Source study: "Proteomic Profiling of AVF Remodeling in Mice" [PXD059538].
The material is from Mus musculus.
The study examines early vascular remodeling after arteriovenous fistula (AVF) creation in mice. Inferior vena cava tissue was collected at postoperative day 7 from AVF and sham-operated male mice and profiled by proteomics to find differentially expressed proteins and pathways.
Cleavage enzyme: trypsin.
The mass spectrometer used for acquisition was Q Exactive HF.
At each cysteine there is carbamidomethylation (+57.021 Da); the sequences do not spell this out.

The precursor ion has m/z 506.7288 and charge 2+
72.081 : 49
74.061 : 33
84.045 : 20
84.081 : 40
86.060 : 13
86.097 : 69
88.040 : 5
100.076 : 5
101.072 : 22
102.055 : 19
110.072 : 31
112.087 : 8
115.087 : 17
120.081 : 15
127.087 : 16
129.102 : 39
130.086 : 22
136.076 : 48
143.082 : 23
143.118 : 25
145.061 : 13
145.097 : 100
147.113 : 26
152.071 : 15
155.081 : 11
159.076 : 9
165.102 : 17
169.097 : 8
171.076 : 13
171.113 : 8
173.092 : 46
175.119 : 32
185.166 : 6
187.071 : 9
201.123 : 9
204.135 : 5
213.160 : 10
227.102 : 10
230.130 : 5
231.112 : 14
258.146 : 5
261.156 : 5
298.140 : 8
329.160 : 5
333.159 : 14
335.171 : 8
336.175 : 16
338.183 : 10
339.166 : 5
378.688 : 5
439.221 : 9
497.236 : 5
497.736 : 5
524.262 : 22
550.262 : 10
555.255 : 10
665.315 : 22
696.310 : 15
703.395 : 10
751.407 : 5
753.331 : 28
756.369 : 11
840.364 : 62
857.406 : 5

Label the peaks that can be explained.
a1 = 74.061 | D immonium = 88.040 | R-NH3 immonium = 112.087 | Y immonium = 136.076 | a2 = 145.097 | b2-H2O = 155.081 | b2 = 173.092 | y1 = 175.119 | y3 = 524.262 | y5 = 696.310 | y6 = 753.331 | y7 = 840.364

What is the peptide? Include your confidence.
1. TASGGDYWR, 99%

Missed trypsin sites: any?
Zero.

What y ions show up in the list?
y1, y3, y5, y6 and y7.